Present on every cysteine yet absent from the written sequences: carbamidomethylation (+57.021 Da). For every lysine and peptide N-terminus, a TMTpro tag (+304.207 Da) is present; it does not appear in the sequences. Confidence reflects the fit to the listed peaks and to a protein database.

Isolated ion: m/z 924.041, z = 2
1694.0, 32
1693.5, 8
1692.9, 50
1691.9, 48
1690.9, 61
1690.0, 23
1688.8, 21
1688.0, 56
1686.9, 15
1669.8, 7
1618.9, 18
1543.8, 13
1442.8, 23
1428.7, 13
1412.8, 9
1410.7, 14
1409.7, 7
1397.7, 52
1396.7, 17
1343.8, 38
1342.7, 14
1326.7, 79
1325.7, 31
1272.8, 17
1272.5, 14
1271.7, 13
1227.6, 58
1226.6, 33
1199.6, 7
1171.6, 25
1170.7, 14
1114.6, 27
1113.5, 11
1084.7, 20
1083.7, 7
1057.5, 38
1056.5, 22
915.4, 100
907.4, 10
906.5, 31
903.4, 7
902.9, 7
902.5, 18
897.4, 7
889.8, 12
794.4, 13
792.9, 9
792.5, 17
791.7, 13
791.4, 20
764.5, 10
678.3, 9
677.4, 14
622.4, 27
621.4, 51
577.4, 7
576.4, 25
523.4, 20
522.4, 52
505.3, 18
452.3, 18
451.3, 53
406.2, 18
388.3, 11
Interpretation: TVATSYEGIVAK
ID confidence: 99%
Could also be: none
Modifications: only the fixed ones
Formula: C71[13C]14H141N15[15N]4O25
Calculated monoisotopic mass: 1846.0697 Da
Explained intensity: 38%
Bond coverage: 10 of 11
From protein: ATP phosphoribosyltransferase (hisG, A0A291Q3Y4)
Measured neutral mass: 1846.067 Da
Stretches of unproven order: Y6-E7
Ions assigned:
- y1, 451.3
- y2, 522.4
- y3, 621.4
- y5, 791.7
- y7, 1083.7
- y8, 1170.7
- y9, 1271.7
- y10, 1342.7
- b1, 406.2
- b2, 505.3
- b3, 576.4
- b4, 677.4
- b5, 764.5
- b7, 1056.5
- b8, 1113.5
- b9, 1226.6
- b10, 1325.7
- b11, 1396.7
- p-H2O 2+, 915.4
- y1 M+1, 452.3
- y2 M+1, 523.4
- b3 M+1, 577.4
- y3 M+1, 622.4

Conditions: Organism(s): Streptomyces formicae. Sample details: material: whole-cell biomass; medium: SFM agar; time: 5 days growth. Protease used: trypsin. Acquisition details: instrument Orbitrap Eclipse, fragmentation CID. The fragment scans are low resolution (about ±0.5 m/z).